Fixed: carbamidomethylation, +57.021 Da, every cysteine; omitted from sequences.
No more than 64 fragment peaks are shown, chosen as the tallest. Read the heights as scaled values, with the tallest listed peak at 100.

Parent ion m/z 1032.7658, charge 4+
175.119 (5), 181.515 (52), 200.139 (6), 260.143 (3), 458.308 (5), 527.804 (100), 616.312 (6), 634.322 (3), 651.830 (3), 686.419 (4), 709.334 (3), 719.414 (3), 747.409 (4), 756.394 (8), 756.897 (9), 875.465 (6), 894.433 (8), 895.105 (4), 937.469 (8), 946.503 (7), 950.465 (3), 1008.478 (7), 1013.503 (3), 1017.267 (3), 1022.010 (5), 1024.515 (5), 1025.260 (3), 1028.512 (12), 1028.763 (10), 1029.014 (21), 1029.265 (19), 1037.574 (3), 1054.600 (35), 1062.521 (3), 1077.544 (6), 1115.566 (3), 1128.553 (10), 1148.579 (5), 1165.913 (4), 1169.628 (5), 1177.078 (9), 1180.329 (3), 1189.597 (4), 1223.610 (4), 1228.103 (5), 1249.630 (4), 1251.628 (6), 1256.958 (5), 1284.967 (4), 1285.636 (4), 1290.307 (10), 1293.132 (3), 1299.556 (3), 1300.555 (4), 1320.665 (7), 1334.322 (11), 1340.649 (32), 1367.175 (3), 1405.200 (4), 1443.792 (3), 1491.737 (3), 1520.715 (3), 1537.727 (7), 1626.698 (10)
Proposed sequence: KMTTTALQAMATAKPETPIQDICDNLDDPRDVEIVAR, probability 0.99
Elemental formula: C173H291N49O61S3
Calculated mass: 4127.0337 Da
Intensity explained: 67%
Cleavages seen: 20 of 36
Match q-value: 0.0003
Protein match: TmcB/TmcC TPR repeats domain-containing protein (CHLRE_01g004157v5, A0A2K3E4W9)
Protein's organism: Chlamydomonas reinhardtii
Neutral mass: 4127.034 Da
Residues the ladder does not order: K1-M2, T3-A6, P15-T17, I19-D21, I22-C23, N25-D27, P29-D31, V32-E33, I34-A36
Fragment annotation: y1 at 175.12, internal AK at 200.14, b2 at 260.14, y4 at 458.31, y9++ at 527.80, b6-H2O at 616.31, b6 at 634.32, b13-H2O++ at 651.83, y6 at 686.42, a7 at 719.41, b7 at 747.41, y13++ at 756.39, y13++ 13C at 756.90, b8 at 875.47, b9 at 946.50, y16++ at 950.47, p-NH3++++ at 1028.51, p-NH3++++ 13C at 1028.76, p-NH3++++ 13C2 at 1029.01, p-NH3++++ 13C3 at 1029.27, y9-NH3 at 1037.57, y9 at 1054.60, b10 at 1077.54, y19++ at 1128.55, b11 at 1148.58, y10 at 1169.63, y20++ at 1177.08, b12 at 1249.63, b23++ at 1251.63, y35+++ at 1290.31, b13 at 1320.67, y23++ at 1340.65, b28++ at 1537.73

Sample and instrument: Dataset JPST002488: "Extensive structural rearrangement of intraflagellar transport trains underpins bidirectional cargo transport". The sample comes from Chlamydomonas reinhardtii. Experimental condition: strain: CC-4422 (dhc1b-3, mt+); genotype: dhc1b-3 temperature-sensitive dynein-2 heavy chain mutant; material: cilia; treatment: 34 °C for 10 hours, in situ DSSO cross-linking; medium: Tris-acetate-phosphate (TAP); extract: DSSO cross-linked peptides, size exclusion chromatography fraction; fraction: SEC B2. The proteins underwent trypsin digestion. Spectra were acquired on Orbitrap Eclipse.